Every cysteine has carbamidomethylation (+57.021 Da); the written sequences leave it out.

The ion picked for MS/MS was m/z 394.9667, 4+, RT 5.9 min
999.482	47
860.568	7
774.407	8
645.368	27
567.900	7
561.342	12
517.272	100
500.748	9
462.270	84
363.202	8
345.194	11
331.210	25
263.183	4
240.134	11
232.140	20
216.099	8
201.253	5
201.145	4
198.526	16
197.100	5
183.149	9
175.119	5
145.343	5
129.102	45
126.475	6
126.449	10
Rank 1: KAYVVQNEKGEVGR [99%]
Modifications: none
Calculated mass: 1575.8369 Da
Precursor mass error: +0.5 ppm
Matched intensity: 70%
Cleavages seen: 9 of 13
Protein match: NmrA-like domain-containing protein (SMACR_06926, A0A8S8ZX20)
Position in protein: 197-210
Protein's organism: Sordaria macrospora
Measured neutral mass: 1575.838 Da
Annotated peaks:
999.482	47 = y9-17
860.568	7 = n/a
774.407	8 = y7
645.368	27 = y6
567.900	7 = n/a
561.342	12 = b5
517.272	100 = y5
500.748	9 = n/a
462.270	84 = b4
363.202	8 = b3
345.194	11 = b3-18
331.210	25 = y3
263.183	4 = n/a
240.134	11 = n/a
232.140	20 = y2
216.099	8 = n/a
201.253	5 = n/a
201.145	4 = n/a
198.526	16 = n/a
197.100	5 = n/a
183.149	9 = n/a
175.119	5 = y1
145.343	5 = n/a
129.102	45 = n/a
126.475	6 = n/a
126.449	10 = n/a

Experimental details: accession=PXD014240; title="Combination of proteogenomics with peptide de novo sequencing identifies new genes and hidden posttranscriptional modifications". Sample organism: Sordaria macrospora. Sample details: strain: R19027 (wild type); genotype: wild type; genome: PRJNA391581; material: mycelium; time: 7 days; medium: BMM liquid medium; method: trypsin digestion, pH 8. Proteolytic enzyme: trypsin.